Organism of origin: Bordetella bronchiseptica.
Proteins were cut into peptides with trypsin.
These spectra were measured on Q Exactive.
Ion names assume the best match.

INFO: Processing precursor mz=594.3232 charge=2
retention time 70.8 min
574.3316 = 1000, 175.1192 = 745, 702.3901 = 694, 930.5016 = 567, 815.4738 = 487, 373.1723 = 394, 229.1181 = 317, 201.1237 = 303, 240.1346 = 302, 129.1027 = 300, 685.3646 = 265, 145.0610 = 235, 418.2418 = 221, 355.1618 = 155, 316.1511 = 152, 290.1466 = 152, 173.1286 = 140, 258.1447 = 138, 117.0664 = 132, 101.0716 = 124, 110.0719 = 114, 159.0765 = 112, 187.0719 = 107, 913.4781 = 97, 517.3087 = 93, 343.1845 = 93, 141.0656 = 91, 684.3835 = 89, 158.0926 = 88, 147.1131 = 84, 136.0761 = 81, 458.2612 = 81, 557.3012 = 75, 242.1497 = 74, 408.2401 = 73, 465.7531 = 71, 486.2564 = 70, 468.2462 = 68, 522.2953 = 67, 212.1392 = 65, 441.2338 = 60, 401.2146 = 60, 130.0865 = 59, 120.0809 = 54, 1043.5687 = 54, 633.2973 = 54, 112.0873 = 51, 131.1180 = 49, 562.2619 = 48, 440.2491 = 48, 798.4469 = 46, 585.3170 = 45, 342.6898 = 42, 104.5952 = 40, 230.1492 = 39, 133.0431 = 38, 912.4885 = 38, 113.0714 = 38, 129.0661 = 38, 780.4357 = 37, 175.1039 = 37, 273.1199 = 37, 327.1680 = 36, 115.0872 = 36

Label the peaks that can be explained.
{"101.0716": "immonium Q", "112.0873": "immonium R-NH3", "117.0664": "a2", "145.0610": "b2", "158.0926": "y1-NH3", "173.1286": "internal SL-CO", "175.1192": "y1", "201.1237": "internal SL", "229.1181": "internal LD", "230.1492": "a3", "240.1346": "b3-H2O", "242.1497": "internal LQ", "258.1447": "b3", "273.1199": "y2-NH3", "290.1466": "y2", "316.1511": "internal SLD", "342.6898": "y6-H2O^2", "343.1845": "y6-NH3^2", "355.1618": "b4-H2O", "373.1723": "b4", "401.2146": "y3-NH3", "408.2401": "y7^2", "418.2418": "y3", "458.2612": "a5", "465.7531": "y8^2", "468.2462": "b5-H2O", "486.2564": "b5", "517.3087": "y4", "522.2953": "y9^2", "557.3012": "y5-NH3", "574.3316": "y5", "585.3170": "parent-H2O^2", "684.3835": "y6-H2O", "685.3646": "y6-NH3", "702.3901": "y6", "798.4469": "y7-NH3", "815.4738": "y7", "912.4885": "y8-H2O", "913.4781": "y8-NH3", "930.5016": "y8"}

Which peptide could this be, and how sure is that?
{"GSLDLQGVKDR": 0.99}